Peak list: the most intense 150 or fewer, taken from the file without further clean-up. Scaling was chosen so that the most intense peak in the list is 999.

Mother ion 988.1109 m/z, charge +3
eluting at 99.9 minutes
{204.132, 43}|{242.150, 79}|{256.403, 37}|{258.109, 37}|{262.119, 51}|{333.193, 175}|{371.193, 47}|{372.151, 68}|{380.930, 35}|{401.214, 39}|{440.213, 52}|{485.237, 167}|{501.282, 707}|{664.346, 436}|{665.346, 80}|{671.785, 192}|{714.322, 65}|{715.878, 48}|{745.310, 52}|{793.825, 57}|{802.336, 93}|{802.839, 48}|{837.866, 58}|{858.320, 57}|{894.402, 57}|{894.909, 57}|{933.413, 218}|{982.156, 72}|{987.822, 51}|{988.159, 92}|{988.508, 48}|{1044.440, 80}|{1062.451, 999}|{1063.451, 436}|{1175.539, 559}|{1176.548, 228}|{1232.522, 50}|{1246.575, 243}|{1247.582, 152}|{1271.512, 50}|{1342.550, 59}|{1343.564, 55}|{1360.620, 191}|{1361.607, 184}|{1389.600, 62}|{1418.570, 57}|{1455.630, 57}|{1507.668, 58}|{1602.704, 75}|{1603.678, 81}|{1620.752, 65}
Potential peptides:
* IAGENPDYHTEDLFNAIEN(-17.03)GDYPAWK, 0.70
* other, 0.30
Identified fragments:
  242.150 b3
  258.109 int. AGE
  262.119 int. FN
  333.193 y2
  371.193 b4
  372.151 int. AGEN
  485.237 b5
  501.282 y4
  664.346 y5
  665.346 y5 isotope
  671.785 b12++
  894.402 b16++
  894.909 b16++ isotope
  933.413 y8
  1044.440 y9-H2O
  1062.451 y9
  1063.451 y9 isotope
  1175.539 y10
  1176.548 y10 isotope
  1246.575 y11
  1247.582 y11 isotope
  1342.550 b12
  1343.564 b12 isotope
  1360.620 y12
  1389.600 y24++
  1455.630 b13
  1507.668 y13
  1602.704 b14
  1620.752 y14

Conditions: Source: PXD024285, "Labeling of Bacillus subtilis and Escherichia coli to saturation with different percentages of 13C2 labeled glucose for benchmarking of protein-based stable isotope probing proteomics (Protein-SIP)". Organisms in this study: Escherichia coli and Bacillus subtilis subsp. subtilis 6051-HGW. Protein cleavage by trypsin. Note that the data were acquired on Q Exactive Plus with HCD fragmentation.